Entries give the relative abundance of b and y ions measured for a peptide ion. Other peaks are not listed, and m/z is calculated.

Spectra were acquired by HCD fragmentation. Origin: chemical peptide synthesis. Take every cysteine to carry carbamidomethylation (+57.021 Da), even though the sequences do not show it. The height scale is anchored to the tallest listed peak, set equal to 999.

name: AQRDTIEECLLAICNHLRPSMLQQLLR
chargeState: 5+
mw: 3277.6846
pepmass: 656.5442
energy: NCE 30
mass: [175.119, 200.103, 286.643, 288.203, 343.185, 356.204, 401.287, 407.706, 471.231, 472.228, 497.957, 529.346, 552.243, 572.279, 589.315, 608.785, 621.361, 627.010, 650.689, 677.903, 685.363, 688.384, 726.078, 746.432, 770.488, 779.422, 803.454, 814.405, 822.436, 865.450, 883.469, 940.011, 943.448, 975.530, 1032.072, 1085.614, 1088.614, 1103.479, 1216.563]
rel: [130, 39, 61, 47, 40, 40, 44, 108, 94, 111, 11, 82, 66, 663, 217, 20, 238, 393, 999, 172, 695, 999, 337, 167, 16, 238, 279, 484, 110, 69, 769, 567, 330, 985, 514, 122, 138, 108, 37]
assignment: ["y1", "b2", "b5++", "y2", "b6++", "b3", "y3", "b7++", "b4", "b8++", "y12+++", "y4", "b9++", "b5", "y14+++", "b10++", "y10++", "y15+++", "y16+++", "y11++", "b6", "y17+++", "y18+++", "y12++", "y6", "y19+++", "y13++", "b7", "y20+++", "y21+++", "y14++", "y15++", "b8", "y16++", "y17++", "y9", "y18++", "b9", "b10"]

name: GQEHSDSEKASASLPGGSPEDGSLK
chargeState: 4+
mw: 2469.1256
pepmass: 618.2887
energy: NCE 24
mass: [147.113, 315.130, 373.190, 404.250, 416.706, 438.857, 452.189, 508.902, 519.277, 522.254, 527.909, 535.231, 546.917, 575.927, 578.747, 648.320, 654.248, 657.781, 714.323, 741.280, 745.373, 791.361, 819.871, 832.405, 863.387, 870.322, 889.426, 946.448, 998.417, 1043.500, 1069.454]
rel: [14, 6, 329, 23, 42, 6, 8, 10, 17, 999, 24, 19, 34, 38, 19, 27, 10, 176, 572, 8, 328, 35, 59, 41, 65, 40, 47, 139, 7, 88, 11]
assignment: ["y1", "b3", "y7++", "y4", "y8++", "b13+++", "b4", "b15+++", "y5", "y11++", "b16+++", "b10++", "b17+++", "b18+++", "b11++", "y6", "b6", "b13++", "b14++", "b7", "y7", "b16++", "b17++", "y8", "b18++", "b8", "y9", "y10", "b9", "y11", "b10"]

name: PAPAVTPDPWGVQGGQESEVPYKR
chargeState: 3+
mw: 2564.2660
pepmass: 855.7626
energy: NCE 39
mass: [169.097, 175.119, 266.150, 282.169, 303.214, 337.187, 436.255, 466.277, 537.303, 563.330, 568.291, 625.312, 662.398, 749.383, 767.386, 791.441, 846.436, 860.426, 878.473, 908.952, 1007.516, 1089.536, 1135.574, 1192.596, 1249.617, 1377.676, 1476.744, 1533.766, 1816.898]
rel: [999, 470, 98, 27, 86, 226, 106, 86, 81, 874, 55, 33, 289, 65, 27, 113, 20, 33, 288, 72, 160, 25, 60, 118, 405, 220, 50, 148, 43]
assignment: ["b2", "y1", "b3", "y4++", "y2", "b4", "b5", "y3", "b6", "y4", "y9++", "y11++", "y5", "b8", "y14++", "y6", "b9", "y15++", "y7", "y16++", "y8", "b11", "y9", "y10", "y11", "y12", "y13", "y14", "y16"]

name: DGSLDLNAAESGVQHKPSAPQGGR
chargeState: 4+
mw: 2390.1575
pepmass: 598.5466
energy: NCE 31
mass: [173.056, 175.119, 257.640, 260.088, 373.172, 449.249, 469.248, 488.199, 512.262, 514.273, 517.778, 535.941, 559.620, 581.807, 597.635, 601.283, 635.329, 659.852, 673.672, 703.368, 711.366, 740.377, 759.384, 767.890, 769.395, 803.408, 838.927, 895.948, 897.490, 952.490]
rel: [395, 188, 163, 601, 119, 149, 129, 88, 211, 399, 168, 135, 212, 146, 365, 109, 358, 301, 427, 927, 392, 177, 266, 939, 806, 999, 476, 424, 171, 106]
assignment: ["b2", "y1", "y5++", "b3", "b4", "y9++", "y14+++", "b5", "y15+++", "y5", "y10++", "y16+++", "y17+++", "y11++", "y18+++", "b6", "y19+++", "y13++", "y20+++", "y14++", "y21+++", "y22+++", "y23+++", "y15++", "y8", "y16++", "y17++", "y18++", "y9", "y19++"]

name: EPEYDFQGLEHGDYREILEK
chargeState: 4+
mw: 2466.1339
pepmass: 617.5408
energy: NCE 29
mass: [147.113, 227.103, 276.155, 389.239, 475.769, 520.267, 561.793, 562.953, 611.976, 630.323, 650.318, 694.844, 704.673, 751.386, 779.897, 843.926, 917.460, 950.531, 974.974, 1122.579]
rel: [358, 124, 36, 34, 999, 228, 165, 99, 425, 186, 362, 162, 211, 154, 988, 251, 168, 82, 144, 65]
assignment: ["y1", "b2", "y2", "y3", "y7++", "y13+++", "y9++", "y14+++", "y15+++", "y10++", "y16+++", "y11++", "y17+++", "y12++", "y13++", "y14++", "y15++", "y7", "y16++", "y9"]

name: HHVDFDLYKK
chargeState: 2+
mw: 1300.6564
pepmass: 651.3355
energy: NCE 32
mass: [147.113, 275.125, 275.208, 374.194, 438.271, 489.220, 551.355, 582.806, 636.289, 751.316, 813.451, 864.400, 928.477, 1027.546]
rel: [484, 999, 416, 120, 130, 73, 139, 107, 30, 213, 112, 157, 118, 163]
assignment: ["y1", "b2", "y2", "b3", "y3", "b4", "y4", "y9++", "b5", "b6", "y6", "b7", "y7", "y8"]

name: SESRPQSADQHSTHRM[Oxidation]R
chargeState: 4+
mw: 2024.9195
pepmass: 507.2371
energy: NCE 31
mass: [217.082, 470.730, 522.911, 534.759, 574.945, 592.273, 603.956, 646.970, 671.307, 685.326, 783.863, 958.422]
rel: [128, 65, 57, 73, 77, 107, 999, 304, 86, 38, 65, 53]
assignment: ["b2", "y7++", "y13+++", "y8++", "y14+++", "y9++", "y15+++", "y16+++", "y11++", "b6", "y13++", "b9"]

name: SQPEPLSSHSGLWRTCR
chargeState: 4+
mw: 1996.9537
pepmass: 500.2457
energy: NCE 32
mass: [175.119, 216.098, 391.530, 446.235, 449.551, 474.745, 482.230, 487.246, 518.261, 519.597, 586.791, 592.298, 594.962, 630.307, 673.823, 730.365, 778.891, 843.412]
rel: [76, 247, 14, 12, 23, 20, 23, 32, 86, 599, 73, 21, 45, 107, 440, 165, 999, 68]
assignment: ["y1", "b2", "y9+++", "y6++", "y11+++", "y7++", "b9++", "y12+++", "y8++", "y13+++", "y9++", "y4", "y15+++", "y10++", "y11++", "y12++", "y13++", "y14++"]

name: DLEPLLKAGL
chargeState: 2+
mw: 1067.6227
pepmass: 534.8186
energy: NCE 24
mass: [132.102, 189.123, 229.118, 260.160, 307.715, 356.242, 358.161, 388.255, 420.763, 455.214, 469.271, 477.305, 501.340, 568.298, 614.424, 681.382, 711.476, 809.477, 840.519, 880.514, 937.535]
rel: [22, 23, 507, 23, 26, 475, 407, 113, 81, 10, 4, 2, 62, 13, 37, 26, 999, 3, 78, 10, 9]
assignment: ["y1", "y2", "b2", "y3", "y6++", "y7++", "b3", "y4", "y8++", "b4", "b9++", "y9++", "y5", "b5", "y6", "b6", "y7", "b7", "y8", "b8", "b9"]

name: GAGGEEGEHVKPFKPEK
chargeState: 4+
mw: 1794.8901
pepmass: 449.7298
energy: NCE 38
mass: [129.066, 147.113, 276.155, 373.208, 373.216, 501.303, 555.327, 648.359, 712.880, 745.424, 873.519, 972.588]
rel: [443, 288, 99, 999, 999, 158, 147, 306, 273, 514, 233, 72]
assignment: ["b2", "y1", "y2", "y3", "y6++", "y4", "y9++", "y11++", "y12++", "y6", "y7", "y8"]

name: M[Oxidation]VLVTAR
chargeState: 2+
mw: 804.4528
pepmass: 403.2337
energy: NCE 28
mass: [175.119, 246.156, 247.111, 280.182, 347.204, 360.195, 446.272, 459.264, 559.356, 658.425]
rel: [60, 32, 214, 6, 224, 134, 442, 2, 999, 123]
assignment: ["y1", "y2", "b2", "y5++", "y3", "b3", "y4", "b4", "y5", "y6"]